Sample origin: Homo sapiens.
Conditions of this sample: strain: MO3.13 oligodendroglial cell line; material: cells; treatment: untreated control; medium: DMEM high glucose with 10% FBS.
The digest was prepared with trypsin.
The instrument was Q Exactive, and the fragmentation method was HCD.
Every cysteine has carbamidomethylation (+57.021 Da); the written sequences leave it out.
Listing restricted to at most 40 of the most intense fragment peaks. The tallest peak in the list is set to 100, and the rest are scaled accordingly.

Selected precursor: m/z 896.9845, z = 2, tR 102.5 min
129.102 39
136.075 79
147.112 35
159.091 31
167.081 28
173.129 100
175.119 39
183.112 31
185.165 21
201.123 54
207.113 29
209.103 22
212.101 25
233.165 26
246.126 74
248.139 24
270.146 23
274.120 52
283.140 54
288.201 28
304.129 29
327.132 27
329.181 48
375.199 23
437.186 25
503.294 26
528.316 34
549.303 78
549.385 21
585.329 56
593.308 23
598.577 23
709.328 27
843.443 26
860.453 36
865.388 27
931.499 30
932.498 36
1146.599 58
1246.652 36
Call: ISSFLVTNAQFPAEIR
ID confidence: fairly high
Modifications: none
Formula: C82H129N21O24
Monoisotopic mass: 1791.9519 Da
Bond coverage: 7 of 15
Precursor neutral mass: 1791.954 Da
Stretches of unproven order: I1-S2, S3-V6, T7-N8, Q10-F11, P12-E14
Ions assigned: 173.129 (a2); 1146.599 (y10); 585.329 (y5); 201.123 (b2); 175.119 (y1); 860.453 (y7); 932.498 (y8 isotope); 183.112 (b2-H2O); 931.499 (y8); 288.201 (y2); 843.443 (y7-NH3); 270.146 (b3-H2O)